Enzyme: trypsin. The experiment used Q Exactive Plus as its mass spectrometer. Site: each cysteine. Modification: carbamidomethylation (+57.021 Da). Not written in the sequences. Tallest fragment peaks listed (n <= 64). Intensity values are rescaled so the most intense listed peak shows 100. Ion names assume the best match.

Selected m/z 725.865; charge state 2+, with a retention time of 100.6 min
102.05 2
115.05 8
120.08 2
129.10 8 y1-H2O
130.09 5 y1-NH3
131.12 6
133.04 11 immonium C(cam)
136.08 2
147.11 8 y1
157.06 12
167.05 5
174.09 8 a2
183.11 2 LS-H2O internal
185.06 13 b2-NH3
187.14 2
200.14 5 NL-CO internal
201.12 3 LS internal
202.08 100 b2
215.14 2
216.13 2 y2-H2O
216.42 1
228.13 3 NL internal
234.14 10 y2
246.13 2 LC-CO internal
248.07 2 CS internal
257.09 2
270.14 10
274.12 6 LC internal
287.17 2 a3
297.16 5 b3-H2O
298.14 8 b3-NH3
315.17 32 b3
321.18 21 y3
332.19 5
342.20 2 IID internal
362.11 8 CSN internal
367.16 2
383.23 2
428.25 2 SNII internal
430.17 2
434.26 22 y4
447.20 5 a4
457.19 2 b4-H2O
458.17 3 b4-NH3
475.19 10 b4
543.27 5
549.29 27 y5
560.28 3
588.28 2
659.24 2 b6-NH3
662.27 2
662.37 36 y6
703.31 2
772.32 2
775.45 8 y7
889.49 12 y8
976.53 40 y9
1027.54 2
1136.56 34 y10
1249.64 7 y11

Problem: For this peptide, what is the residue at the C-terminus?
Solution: It is lysine (K).

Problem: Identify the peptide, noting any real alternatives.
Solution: SNLCSNIIDLSSK
How sure: 0.99
Alternatives: none

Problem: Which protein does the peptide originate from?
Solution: Karyopherin beta, putative (PBANKA_1238800, A0A509ANR0), residues 125 to 137.

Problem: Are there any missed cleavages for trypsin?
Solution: Zero missed sites.

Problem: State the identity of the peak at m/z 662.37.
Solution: That's y6 at m/z 662.37, in other words the last 6 residues (IDLSSK), charge 1+.

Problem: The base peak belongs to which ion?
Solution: The peak at m/z 202.08 is assigned to b2, which represents the first 2 residues (SN), charge 1+.